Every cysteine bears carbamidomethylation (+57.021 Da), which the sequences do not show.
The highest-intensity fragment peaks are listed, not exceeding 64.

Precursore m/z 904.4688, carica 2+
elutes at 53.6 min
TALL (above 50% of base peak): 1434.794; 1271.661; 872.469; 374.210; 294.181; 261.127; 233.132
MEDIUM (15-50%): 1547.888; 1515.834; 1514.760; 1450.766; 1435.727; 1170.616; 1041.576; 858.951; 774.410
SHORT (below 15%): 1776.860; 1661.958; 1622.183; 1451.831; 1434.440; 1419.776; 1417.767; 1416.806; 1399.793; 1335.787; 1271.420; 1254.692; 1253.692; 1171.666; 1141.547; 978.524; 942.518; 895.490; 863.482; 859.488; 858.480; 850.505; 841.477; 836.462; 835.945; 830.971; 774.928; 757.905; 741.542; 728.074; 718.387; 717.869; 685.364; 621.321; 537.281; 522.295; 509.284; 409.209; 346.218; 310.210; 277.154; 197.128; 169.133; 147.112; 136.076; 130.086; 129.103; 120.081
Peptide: M(+15.99)LLYTEVTRYLDFK - almost certain, 99%
Modified residues: oxidation on M1
Elemental formula: C84H130N18O24S
Monoisotopic mass: 1806.9226 Da
Precursor mass error: +0.2 ppm
Measured neutral mass: 1806.923 Da
Order not fixed by the main ion series: M1-L2, T8-R9
Labelled peaks: 120.081: Imm-F, 129.103: y1-H2O, 130.086: y1-NH3, 136.076: Imm-Y, 147.112: y1, 197.128: b2-CH4SO, 233.132: a2, 261.127: b2, 277.154: y2-NH3, 294.181: y2, 346.218: a3, 374.210: b3, 409.209: y3, 509.284: a4, 522.295: y4, 537.281: b4, 685.364: y5, 717.869: y11^2, 774.410: y12^2, 872.469: prec-CH4SO^2, 942.518: y7, 1041.576: y8, 1170.616: y9, 1271.661: y10, 1450.766: b12-CH4SO, 1514.760: b12

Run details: Species sampled: Homo sapiens. Digestion protease: trypsin. The spectra were recorded with HCD fragmentation.